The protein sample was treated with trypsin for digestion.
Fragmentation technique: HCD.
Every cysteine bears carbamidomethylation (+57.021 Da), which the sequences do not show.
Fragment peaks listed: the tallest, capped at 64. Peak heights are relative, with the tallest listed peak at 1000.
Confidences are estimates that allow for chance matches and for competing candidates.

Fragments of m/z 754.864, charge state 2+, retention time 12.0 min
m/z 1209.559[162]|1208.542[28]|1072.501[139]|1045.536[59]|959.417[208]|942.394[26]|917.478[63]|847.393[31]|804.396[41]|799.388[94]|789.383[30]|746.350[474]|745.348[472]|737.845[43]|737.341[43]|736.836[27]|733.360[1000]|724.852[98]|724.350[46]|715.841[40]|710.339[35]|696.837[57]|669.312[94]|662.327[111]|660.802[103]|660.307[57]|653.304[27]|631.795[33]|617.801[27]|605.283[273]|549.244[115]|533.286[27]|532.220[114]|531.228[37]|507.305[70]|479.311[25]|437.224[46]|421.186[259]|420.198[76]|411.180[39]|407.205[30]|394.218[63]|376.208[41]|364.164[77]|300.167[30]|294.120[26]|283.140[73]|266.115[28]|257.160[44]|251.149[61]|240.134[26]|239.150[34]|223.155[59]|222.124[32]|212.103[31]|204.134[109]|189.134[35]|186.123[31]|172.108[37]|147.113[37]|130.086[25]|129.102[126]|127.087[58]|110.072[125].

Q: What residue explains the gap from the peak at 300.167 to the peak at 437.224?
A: The gap comes to 137.057. The residue that fits is histidine (H), residue mass 137.059.

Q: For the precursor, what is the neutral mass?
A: With 1.00728 as the proton mass, (m/z − 1.00728) × 2 = 1507.713 Da.

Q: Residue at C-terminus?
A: The residue is lysine (K).

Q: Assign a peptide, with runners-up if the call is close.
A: (+43.01)-KQHICHIQGCGK
Confidence: very high
Other contenders: none in contention

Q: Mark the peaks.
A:
mz,ion
147.113,y1+
204.134,y2+
364.164,y3+
421.186,y4+
549.244,y5+
662.327,y6+
799.388,y7+
959.417,y8+
1072.501,y9+
1209.559,y10+
605.283,y10++
669.312,y11++
172.108,b1+
300.167,b2+
437.224,b3+
710.339,b5+
847.393,b6+
653.304,b10++
129.102,y1-H2O+
130.086,y1-NH3+
186.123,y2-H2O+
532.220,y5-NH3+
942.394,y8-NH3+
660.802,y11-NH3++
283.140,b2-NH3+
420.198,b3-NH3+
533.286,b4-NH3+
746.350,precursor-NH3++
223.155,internal HI-CO
251.149,internal HI
411.180,internal HIC
110.072,imm. H

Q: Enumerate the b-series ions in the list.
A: b1, b2, b3, b5, b6 and b10.

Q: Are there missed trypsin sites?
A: Cleavage was missed after K1, for a total of 1.

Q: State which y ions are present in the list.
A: y1, y2, y3, y4, y5, y6, y7, y8, y9, y10 and y11.